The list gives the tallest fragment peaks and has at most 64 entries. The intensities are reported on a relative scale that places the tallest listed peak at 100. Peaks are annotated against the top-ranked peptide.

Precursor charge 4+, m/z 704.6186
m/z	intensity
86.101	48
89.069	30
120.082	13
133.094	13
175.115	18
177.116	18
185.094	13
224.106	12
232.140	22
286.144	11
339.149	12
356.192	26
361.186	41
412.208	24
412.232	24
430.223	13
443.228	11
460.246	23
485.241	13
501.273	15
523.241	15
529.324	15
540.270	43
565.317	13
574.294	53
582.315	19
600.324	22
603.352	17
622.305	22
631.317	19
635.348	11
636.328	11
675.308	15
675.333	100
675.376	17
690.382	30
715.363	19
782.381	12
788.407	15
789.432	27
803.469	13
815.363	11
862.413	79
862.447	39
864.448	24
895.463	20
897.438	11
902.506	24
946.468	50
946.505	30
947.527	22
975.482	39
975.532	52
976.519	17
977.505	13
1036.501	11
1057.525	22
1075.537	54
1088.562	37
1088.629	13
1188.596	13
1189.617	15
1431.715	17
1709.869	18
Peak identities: y6 675.333; y10 1075.537; y5 574.294; b9 975.532; y3 361.186; b8 862.447; y9 946.505; int LNQ 356.192; y16 2+ 864.448; y4 460.246; y2 232.140; b6 600.324; y10-H2O 1057.525; b6-H2O 582.315; b7 715.363; y16-H2O 1709.869; b5 501.273; imm(F) 120.082; y4-NH3 443.228; b3 286.144
Candidate sequences:
1. DAVSKVDFILPSLNQLEGTITNVEGR (0.50)
2. DAVSKVDFILPSLNQIEGTITNVEGR (0.50)
Observed mass: 2814.445 Da

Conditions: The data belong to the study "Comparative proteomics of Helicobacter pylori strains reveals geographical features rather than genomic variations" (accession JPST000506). Sample conditions: organism: Helicobacter pylori. Digestion: trypsin.